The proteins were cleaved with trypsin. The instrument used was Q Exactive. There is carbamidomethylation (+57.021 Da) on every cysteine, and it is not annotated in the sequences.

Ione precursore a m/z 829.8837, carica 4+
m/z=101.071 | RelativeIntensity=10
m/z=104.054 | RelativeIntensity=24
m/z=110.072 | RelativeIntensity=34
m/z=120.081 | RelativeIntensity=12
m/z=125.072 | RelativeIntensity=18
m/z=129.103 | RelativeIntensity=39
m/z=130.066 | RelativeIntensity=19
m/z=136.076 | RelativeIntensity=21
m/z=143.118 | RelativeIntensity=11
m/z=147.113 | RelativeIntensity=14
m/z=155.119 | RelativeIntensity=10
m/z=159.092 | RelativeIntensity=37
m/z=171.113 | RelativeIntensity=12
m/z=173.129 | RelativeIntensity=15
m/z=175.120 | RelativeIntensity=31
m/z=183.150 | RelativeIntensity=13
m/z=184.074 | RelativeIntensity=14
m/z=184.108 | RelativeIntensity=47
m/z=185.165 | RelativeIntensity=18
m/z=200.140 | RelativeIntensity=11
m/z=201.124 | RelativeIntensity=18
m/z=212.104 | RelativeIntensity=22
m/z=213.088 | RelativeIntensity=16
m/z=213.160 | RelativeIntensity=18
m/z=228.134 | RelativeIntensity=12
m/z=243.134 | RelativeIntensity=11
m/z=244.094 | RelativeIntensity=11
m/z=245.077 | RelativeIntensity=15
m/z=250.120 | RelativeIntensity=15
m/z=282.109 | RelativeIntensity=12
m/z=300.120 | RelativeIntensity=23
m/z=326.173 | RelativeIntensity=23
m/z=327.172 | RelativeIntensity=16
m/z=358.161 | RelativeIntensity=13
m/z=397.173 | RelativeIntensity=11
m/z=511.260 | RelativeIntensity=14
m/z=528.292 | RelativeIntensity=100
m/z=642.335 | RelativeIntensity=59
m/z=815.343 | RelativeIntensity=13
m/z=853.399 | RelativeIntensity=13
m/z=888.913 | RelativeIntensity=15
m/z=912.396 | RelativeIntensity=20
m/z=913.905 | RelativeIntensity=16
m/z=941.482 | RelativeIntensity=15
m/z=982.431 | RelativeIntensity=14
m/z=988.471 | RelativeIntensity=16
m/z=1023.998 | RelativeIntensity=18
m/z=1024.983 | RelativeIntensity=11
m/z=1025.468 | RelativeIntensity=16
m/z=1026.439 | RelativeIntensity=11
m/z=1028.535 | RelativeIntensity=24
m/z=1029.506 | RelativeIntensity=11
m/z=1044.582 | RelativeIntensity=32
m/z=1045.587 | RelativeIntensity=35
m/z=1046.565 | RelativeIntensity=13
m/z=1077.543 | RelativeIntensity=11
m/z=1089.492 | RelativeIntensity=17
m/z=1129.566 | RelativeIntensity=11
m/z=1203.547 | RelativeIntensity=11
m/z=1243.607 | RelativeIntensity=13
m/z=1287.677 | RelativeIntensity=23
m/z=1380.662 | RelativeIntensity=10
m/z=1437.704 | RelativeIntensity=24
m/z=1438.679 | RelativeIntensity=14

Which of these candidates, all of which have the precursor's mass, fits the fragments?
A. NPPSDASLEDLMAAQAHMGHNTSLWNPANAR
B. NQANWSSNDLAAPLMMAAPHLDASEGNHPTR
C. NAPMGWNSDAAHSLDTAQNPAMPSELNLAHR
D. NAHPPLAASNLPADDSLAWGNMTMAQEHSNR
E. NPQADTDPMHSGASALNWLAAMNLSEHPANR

Select A (NPPSDASLEDLMAAQAHMGHNTSLWNPANAR).

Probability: 0.99
Fragment annotation: y5 = 528.292, y6 = 642.335, a2 = 184.108, immonium W = 159.092, immonium H = 110.072, y1 = 175.120, immonium M = 104.054, y13 = 1437.704, y9 = 1028.535, PSD internal = 300.120, b2 = 212.104, SL internal = 201.124, y19(2+) = 1023.998, y20(2+) = 1089.492, y18(2+) = 988.471, y16(2+) = 888.913, y8 = 941.482, ED internal = 245.077, SL-CO internal = 173.129, y5-NH3 = 511.260, y15(2+) = 853.399, LED internal = 358.161, y11 = 1243.607, PSD-H2O internal = 282.109, PPSD internal = 397.173, b10 = 1026.439, LE internal = 243.134, y10 = 1129.566, y22(2+) = 1203.547, y12 = 1380.662, immonium Q = 101.071